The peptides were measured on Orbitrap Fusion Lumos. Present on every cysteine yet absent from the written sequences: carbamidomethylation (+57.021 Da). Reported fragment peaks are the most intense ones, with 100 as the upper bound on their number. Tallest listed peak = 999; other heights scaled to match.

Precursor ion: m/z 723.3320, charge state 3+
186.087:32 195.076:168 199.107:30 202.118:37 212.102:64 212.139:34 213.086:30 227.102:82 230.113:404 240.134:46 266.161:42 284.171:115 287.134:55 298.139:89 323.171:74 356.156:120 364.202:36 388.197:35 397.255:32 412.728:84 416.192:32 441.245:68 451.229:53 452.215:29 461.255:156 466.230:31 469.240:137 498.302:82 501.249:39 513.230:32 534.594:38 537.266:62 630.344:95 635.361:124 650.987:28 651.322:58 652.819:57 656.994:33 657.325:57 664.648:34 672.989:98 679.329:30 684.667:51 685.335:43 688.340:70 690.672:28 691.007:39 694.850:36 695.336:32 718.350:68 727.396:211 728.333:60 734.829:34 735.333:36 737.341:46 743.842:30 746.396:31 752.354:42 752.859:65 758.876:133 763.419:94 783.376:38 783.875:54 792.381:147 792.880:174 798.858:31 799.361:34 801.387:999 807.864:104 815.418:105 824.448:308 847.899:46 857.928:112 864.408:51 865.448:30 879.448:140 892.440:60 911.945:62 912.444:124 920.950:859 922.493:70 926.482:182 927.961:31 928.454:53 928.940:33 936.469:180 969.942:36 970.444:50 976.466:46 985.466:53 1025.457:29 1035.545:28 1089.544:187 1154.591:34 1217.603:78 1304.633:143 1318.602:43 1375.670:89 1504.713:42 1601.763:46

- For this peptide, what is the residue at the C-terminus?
  Lysine, K.

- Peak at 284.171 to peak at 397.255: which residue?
  A gap of 113.084 fits leucine or isoleucine (L/I), residue mass 113.084.

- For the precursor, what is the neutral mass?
  Neutral mass: 2166.974 Da; formula: (m/z − 1.00728) × 3.

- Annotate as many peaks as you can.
  284.171: y(2)
397.255: y(3)
498.302: y(4)
635.361: y(5)
763.419: y(6)
926.482: y(7)
1089.544: y(8)
1217.603: y(9)
1304.633: y(10)
652.819: y(10)²⁺
1375.670: y(11)
688.340: y(11)²⁺
1504.713: y(12)
752.859: y(12)²⁺
1601.763: y(13)
801.387: y(13)²⁺
857.928: y(14)²⁺
969.942: y(16)²⁺
230.113: b(2)
287.134: b(3)
266.161: y(2)-H2O
746.396: y(6)-NH3
679.329: y(11)-H2O²⁺
792.381: y(13)-H2O²⁺
792.880: y(13)-NH3²⁺
892.440: y(15)-H3PO4²⁺
920.950: y(16)-H3PO4²⁺
1025.457: y(17)-NH3²⁺
212.102: b(2)-H2O
213.086: b(2)-NH3
356.156: b(4)-H3PO4
469.240: b(5)-H3PO4
695.336: b(7)-H3PO4
202.118: a(2)
690.672: parent-H3PO4³⁺
186.087: QG internal
199.107: PE-CO internal
227.102: PE internal
298.139: PEA internal
513.230: PEASQ internal
691.007: parent-H3PO4³⁺ M+1
970.444: y(16)²⁺ M+1

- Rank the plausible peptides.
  {"TQGS(ph)LPEASQYYQHTLHK": "very high, 99%"}

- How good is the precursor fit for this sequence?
  The computed m/z is 723.3318; the error is therefore +0.3 ppm.

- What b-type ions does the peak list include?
  b2 and b3.

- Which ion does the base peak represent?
  The m/z 801.387 peak is y(13)²⁺, meaning the last 13 residues (PEASQYYQHTLHK), charge 2+.

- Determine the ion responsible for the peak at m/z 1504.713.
  The peak at m/z 1504.713 is assigned to y(12), which represents the last 12 residues (EASQYYQHTLHK), charge 1+.